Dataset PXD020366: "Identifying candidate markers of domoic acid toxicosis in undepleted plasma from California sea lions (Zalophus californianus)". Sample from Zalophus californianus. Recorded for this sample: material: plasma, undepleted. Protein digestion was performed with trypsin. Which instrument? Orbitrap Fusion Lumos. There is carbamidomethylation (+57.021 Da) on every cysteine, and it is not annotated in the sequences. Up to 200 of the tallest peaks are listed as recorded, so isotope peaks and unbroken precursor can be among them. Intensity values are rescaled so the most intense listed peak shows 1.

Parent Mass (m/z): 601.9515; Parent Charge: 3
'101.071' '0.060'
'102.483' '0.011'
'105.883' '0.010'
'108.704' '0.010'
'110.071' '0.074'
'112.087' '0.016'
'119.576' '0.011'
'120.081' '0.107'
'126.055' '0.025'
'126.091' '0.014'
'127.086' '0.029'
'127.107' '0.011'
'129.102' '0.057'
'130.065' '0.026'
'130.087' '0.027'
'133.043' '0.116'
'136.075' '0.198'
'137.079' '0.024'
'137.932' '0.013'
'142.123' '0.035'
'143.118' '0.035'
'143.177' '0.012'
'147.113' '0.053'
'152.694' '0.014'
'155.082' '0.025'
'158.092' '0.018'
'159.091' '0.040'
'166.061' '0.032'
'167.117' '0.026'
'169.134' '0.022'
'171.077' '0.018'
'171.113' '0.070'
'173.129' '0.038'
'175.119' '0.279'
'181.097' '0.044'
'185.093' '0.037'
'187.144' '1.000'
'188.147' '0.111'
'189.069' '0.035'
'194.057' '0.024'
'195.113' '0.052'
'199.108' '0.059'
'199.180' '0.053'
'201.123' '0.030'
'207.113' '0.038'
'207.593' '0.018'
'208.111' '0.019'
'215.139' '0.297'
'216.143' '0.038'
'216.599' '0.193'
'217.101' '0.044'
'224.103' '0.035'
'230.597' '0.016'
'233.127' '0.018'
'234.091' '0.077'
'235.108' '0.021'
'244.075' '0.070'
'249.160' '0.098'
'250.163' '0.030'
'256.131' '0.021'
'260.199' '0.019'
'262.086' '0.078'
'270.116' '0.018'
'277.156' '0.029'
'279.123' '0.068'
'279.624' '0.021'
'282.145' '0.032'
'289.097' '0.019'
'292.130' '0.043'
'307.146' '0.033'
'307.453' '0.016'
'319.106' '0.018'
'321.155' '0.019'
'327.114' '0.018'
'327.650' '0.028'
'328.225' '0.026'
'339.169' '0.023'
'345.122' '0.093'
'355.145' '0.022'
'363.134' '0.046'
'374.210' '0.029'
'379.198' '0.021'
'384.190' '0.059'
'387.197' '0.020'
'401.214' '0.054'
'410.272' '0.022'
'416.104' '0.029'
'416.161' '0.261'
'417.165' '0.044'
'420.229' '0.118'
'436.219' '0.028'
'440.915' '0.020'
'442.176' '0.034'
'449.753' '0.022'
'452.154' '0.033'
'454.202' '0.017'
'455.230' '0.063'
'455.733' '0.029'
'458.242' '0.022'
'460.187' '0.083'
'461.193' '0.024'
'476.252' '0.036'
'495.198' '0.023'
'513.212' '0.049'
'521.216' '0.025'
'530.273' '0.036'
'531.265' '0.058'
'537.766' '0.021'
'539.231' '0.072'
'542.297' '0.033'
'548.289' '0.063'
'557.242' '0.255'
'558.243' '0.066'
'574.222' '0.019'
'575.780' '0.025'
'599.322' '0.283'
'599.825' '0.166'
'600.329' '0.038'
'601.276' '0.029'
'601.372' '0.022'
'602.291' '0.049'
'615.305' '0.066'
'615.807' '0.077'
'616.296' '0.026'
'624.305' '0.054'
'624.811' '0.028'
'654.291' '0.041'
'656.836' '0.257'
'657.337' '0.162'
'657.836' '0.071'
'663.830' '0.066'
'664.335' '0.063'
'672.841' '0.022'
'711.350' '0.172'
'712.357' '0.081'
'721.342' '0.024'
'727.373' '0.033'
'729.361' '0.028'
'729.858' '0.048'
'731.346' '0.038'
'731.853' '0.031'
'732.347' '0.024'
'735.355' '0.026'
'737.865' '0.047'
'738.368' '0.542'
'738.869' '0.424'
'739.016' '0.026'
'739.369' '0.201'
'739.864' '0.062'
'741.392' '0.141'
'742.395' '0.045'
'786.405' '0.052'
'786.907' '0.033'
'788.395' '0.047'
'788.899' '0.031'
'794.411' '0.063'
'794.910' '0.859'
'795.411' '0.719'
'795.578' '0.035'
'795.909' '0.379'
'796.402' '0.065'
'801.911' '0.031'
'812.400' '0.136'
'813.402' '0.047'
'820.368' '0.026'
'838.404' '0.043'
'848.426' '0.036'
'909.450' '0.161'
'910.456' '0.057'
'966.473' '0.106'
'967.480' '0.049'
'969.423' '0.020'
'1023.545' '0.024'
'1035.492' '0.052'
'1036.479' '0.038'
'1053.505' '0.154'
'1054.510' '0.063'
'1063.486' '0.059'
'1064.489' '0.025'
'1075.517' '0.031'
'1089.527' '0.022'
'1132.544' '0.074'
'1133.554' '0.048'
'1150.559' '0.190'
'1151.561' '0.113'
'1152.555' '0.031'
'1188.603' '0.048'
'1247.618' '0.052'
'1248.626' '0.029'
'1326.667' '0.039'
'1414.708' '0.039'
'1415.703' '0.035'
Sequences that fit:
1) CTTPPPPSGPTYQCLK [99%]
Calculated mass: 1802.8331 Da | Error: -0.3 ppm | Explained intensity: 29% | Bonds covered: 14 of 15 | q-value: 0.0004 | Source protein: Plasminogen (PLG, A0A6J2DWR4) | Location: 262-277 | Species: Zalophus californianus | Observed mass: 1802.833 Da
Ions assigned: imm Q at 101.071; y1-H2O at 129.102; y1-NH3 at 130.087; a1 at 133.043; imm Y at 136.075; imm Y iso1 at 137.079; y1 at 147.113; a2 at 234.091; b2-H2O at 244.075; internal GPT at 256.131; y2 at 260.199; b2 at 262.086; internal PPS at 282.145; internal PPSG at 339.169; b3-H2O at 345.122; b3 at 363.134; internal PPPS at 379.198; y3 at 420.229; internal PPPSG at 436.219; b4-H2O at 442.176; y7²⁺ at 455.230; y7²⁺ iso1 at 455.733; b4 at 460.187; b4 iso1 at 461.193; internal PPPPS at 476.252; y4-H2O at 530.273; y4-NH3 at 531.265; b5-H2O at 539.231; y4 at 548.289; b5 at 557.242; b5 iso1 at 558.243; y10²⁺ at 575.780; y11-H2O²⁺ at 615.305; y11-H2O²⁺ iso1 at 615.807; y11²⁺ at 624.305; y11²⁺ iso1 at 624.811; b6 at 654.291; y12-H2O²⁺ at 663.830; y12-H2O²⁺ iso1 at 664.335; y12²⁺ at 672.841; y5 at 711.350; y5 iso1 at 712.357; y6 at 812.400; y6 iso1 at 813.402; b8-H2O at 820.368; y7 at 909.450; y7 iso1 at 910.456; y8 at 966.473; y8 iso1 at 967.480; y9-H2O at 1035.492; y9-NH3 at 1036.479; y9 at 1053.505; y9 iso1 at 1054.510; y10-H2O at 1132.544; y10-H2O iso1 at 1133.554; y10 at 1150.559; y10 iso1 at 1151.561; y10 iso2 at 1152.555; y11 at 1247.618; y11 iso1 at 1248.626; y12-H2O at 1326.667